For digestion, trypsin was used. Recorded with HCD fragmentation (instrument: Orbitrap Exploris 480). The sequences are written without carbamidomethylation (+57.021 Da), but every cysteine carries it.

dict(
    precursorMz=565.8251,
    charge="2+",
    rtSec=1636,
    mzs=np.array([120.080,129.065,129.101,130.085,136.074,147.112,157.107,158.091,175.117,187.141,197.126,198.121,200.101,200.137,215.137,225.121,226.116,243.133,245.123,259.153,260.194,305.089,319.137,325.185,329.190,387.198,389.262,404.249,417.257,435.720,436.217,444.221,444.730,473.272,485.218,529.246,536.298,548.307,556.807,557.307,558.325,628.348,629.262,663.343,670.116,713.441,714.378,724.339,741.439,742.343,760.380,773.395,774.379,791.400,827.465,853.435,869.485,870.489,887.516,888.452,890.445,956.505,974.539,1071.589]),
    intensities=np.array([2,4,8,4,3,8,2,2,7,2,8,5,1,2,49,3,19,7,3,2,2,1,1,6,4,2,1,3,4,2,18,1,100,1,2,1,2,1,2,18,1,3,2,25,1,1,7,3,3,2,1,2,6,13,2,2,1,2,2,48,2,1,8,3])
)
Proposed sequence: RFLPNLQSR
Conf.: probable
Mods: none | Calculated mass: 1129.6356 Da | Share of listed intensity explained: 15% | Bonds covered: 7 of 8 | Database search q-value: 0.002 | Order not shown by the fragments: P4-N5
Fragment assignments:
* 120.080 = imm F
* 157.107 = y1-H2O
* 158.091 = y1-NH3
* 175.117 = y1
* 245.123 = y2-NH3
* 389.262 = a3
* 417.257 = b3
* 556.807 = prec-H2O(2+)
* 557.307 = prec-NH3(2+)
* 628.348 = b5
* 713.441 = a6
* 714.378 = y6
* 741.439 = b6
* 827.465 = y7
* 869.485 = b7
* 870.489 = b7+i
* 956.505 = b8
* 974.539 = y8